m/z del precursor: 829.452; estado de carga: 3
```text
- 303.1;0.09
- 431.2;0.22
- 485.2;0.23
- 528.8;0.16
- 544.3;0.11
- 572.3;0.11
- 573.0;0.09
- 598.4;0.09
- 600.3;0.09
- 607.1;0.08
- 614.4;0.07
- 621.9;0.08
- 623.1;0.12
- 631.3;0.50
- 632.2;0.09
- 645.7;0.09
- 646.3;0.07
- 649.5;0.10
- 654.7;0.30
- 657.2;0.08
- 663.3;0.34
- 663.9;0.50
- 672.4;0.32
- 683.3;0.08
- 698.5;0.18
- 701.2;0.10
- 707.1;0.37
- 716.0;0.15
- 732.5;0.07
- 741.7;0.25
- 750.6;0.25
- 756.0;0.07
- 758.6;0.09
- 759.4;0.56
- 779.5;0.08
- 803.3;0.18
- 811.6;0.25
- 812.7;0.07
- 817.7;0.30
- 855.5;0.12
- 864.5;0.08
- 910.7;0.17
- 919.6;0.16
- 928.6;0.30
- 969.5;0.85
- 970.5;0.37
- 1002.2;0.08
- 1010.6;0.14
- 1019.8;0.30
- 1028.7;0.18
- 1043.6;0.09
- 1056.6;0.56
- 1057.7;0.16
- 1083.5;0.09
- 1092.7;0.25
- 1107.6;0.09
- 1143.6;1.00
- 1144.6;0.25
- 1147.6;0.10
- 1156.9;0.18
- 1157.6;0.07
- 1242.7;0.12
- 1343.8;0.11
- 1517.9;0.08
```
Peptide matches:
- LK(tmt)ETIDNNSVSSPLQSLQQR 99%
Monoisotopic mass: 2485.3339 Da; Bond coverage: 14 of 19; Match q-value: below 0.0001; Source protein: Eukaryotic translation initiation factor 3 subunit E (EIF3E, P60228); Residues: 192-211; Species: Homo sapiens; Order not fixed by the main ion series: L1-E3, T4-D6, P13-L14
Explained peaks:
mz,ion
303.1,y2
431.2,y3
485.2,y8++
528.8,y9++
544.3,y4
572.3,y10++
600.3,b3
621.9,y11++
623.1,b9++
631.3,y5
632.2,y5 iso1
663.3,b10-H2O++
672.4,b10++
707.1,b11-H2O++
716.0,b11++
750.6,b12-H2O++
759.4,y6
779.5,y14++
855.5,b14-H2O++ or y7-NH3
864.5,b14++
919.6,b15-H2O++
928.6,b15++
969.5,y8
970.5,y8 iso1
1019.8,b17-H2O++
1028.7,b17++
1043.6,b7
1056.6,y9
1057.7,y9 iso1
1083.5,b18-H2O++
1092.7,b18++
1143.6,y10
1144.6,y10 iso1
1147.6,b19-H2O++
1156.9,b19++
1157.6,b8
1242.7,y11
1343.8,b10

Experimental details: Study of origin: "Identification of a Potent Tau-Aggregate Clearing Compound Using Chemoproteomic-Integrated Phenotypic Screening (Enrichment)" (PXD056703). This sample is of Homo sapiens origin. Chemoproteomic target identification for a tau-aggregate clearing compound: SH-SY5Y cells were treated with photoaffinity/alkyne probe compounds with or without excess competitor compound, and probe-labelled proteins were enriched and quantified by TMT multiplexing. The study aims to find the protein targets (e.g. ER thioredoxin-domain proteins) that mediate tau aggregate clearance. Digestion was done with trypsin. How were the spectra acquired? On Orbitrap Fusion Lumos, using CID. Fragments were measured at unit resolution, so match them within 0.5 m/z.